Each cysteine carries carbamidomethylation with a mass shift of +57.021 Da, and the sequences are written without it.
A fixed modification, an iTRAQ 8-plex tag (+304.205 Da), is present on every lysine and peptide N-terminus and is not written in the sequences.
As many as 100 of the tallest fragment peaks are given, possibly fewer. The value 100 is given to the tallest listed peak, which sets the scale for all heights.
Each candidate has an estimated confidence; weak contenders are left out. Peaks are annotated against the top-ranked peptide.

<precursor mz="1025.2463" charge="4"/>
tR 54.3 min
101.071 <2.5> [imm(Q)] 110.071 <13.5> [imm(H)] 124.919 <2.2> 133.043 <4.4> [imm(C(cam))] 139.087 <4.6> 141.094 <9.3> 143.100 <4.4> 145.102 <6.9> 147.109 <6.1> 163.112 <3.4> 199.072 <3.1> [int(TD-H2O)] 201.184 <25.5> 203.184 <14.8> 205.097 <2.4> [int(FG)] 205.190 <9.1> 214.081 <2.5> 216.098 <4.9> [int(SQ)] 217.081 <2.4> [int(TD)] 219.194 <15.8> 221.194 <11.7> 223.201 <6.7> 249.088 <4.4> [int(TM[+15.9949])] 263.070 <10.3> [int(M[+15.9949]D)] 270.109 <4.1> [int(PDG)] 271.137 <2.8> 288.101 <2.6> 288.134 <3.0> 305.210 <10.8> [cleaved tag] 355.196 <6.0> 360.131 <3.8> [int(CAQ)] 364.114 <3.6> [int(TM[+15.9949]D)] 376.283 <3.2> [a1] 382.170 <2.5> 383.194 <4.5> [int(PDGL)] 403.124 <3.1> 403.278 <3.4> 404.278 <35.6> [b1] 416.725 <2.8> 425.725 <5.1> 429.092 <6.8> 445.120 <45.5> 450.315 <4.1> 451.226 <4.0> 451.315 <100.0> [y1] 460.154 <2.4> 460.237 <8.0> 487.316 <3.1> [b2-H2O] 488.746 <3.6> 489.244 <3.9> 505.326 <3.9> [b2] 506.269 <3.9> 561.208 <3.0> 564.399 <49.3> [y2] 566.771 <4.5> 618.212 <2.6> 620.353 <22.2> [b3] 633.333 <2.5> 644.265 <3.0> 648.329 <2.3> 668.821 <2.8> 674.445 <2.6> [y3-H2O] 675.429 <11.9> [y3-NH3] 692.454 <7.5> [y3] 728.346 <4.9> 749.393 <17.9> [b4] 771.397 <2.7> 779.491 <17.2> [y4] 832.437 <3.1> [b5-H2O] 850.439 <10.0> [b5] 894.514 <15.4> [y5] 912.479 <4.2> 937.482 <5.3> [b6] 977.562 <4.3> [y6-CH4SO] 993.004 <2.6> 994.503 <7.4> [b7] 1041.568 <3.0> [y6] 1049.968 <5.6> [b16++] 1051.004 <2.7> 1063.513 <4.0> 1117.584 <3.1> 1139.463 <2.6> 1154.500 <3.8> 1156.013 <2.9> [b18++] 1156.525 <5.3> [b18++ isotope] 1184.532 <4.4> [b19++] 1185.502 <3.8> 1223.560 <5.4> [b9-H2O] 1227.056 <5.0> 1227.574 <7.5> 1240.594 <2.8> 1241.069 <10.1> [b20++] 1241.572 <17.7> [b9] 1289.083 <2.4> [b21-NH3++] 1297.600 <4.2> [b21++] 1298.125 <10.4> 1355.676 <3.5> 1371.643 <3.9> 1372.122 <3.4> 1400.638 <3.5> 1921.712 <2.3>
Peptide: VTDETSGCSLTCAQFHPDGLIFGTGTM[+15.9949]DSQIK
Match probability: 0.99
Could also be: nothing close
Formula: C160[13C]14H277N45[15N]2O60S3
Theoretical neutral mass: 4096.9641 Da
Intensity explained: 58%
Backbone bonds with an ion: 19 of 31
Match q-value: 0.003
From protein: Pre-mRNA-processing factor 19 (Prpf19, Q9JMJ4)
Location: 344-375
Measured neutral mass: 4096.956 Da

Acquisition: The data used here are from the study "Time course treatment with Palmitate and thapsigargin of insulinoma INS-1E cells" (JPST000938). Origin (species): Rattus rattus. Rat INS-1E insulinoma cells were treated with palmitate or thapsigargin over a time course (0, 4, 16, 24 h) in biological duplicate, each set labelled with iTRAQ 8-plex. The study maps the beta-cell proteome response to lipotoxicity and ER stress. Conditions of this sample: material: INS-1E insulinoma cells; strain: INS-1E. Digest: trypsin. Instrument: LTQ Orbitrap Velos; fragmentation: HCD.